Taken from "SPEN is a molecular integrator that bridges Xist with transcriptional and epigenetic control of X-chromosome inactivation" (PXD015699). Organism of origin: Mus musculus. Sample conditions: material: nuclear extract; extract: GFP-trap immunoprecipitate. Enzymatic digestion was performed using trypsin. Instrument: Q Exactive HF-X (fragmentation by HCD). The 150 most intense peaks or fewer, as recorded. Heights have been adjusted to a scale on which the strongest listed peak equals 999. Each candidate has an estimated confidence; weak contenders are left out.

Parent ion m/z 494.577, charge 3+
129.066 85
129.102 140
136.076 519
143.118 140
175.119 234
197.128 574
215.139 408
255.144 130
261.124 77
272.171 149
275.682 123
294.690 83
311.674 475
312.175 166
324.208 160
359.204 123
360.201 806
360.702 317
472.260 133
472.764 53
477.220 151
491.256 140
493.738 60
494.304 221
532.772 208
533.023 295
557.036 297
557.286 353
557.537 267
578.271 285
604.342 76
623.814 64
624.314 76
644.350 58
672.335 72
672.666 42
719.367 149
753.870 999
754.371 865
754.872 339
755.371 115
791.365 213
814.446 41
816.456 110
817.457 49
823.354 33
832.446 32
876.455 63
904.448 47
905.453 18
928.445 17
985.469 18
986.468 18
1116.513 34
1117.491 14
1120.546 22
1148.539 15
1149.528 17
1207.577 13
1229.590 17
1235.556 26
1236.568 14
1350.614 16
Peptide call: YERIDGGITGNMR
Posterior probability: 90%
Chemical formula: C61H100N20O21S
Calculated monoisotopic mass: 1480.7093 Da
Bond coverage: 4 of 12
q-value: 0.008
Assigned peaks:
Y immonium: 136.08
y1: 175.12
y4: 477.22
y5: 578.27
b7: 791.37
a8: 876.46
b8: 904.45
b8 iso1: 905.45